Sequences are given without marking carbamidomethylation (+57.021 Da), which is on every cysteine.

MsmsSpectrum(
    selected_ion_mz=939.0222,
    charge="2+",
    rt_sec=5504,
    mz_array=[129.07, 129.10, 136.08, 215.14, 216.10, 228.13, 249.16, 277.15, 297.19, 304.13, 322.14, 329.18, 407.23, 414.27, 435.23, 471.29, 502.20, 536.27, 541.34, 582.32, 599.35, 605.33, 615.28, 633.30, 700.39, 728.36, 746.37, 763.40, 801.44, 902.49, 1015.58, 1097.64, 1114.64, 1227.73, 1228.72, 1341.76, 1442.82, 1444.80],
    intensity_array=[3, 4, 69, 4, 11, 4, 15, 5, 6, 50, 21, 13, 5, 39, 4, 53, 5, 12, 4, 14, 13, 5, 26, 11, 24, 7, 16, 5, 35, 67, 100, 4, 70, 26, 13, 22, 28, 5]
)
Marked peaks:
y4	414.27
y5	471.29
y6	599.35
y7	700.39
y8	801.44
y9	902.49
y10	1015.58
y11	1114.64
y12	1227.73
y13	1341.76
y14	1442.82
b3	322.14
b4	435.23
b5	536.27
b7	763.40
y1-H2O	129.10
y6-NH3	582.32
b3-H2O	304.13
b7-NH3	746.37
a4	407.23
int(IT)	215.14
int(TN)	216.10
int(NL)	228.13
int(YI-CO)	249.16
int(YI)	277.15
int(ITN)	329.18
immonium Y	136.08
Best match: GTYITNLVLTTTQGPGIK - very high, 99%
Mods: none
Chemical formula: C84H141N21O27
Theoretical neutral mass: 1876.0306 Da
Precursor mass error: -0.4 ppm
Cleavages seen: 12 of 17
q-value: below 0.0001
From protein: Large ribosomal subunit protein uL1 (rplA, Q8DSY0)
Location: 206-223
Protein's organism: Streptococcus mutans
Residues the ladder does not order: G1-Y3, P15-K18

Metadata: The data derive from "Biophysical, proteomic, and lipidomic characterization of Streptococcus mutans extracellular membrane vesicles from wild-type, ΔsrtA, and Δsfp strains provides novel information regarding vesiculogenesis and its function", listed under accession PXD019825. This sample is of Streptococcus mutans serotype C origin. Sample details: material: cytoplasmic membrane; medium: Terleckyj defined medium; genotype: srtA deletion. Digestion enzyme: trypsin. Instrument: Q Exactive HF.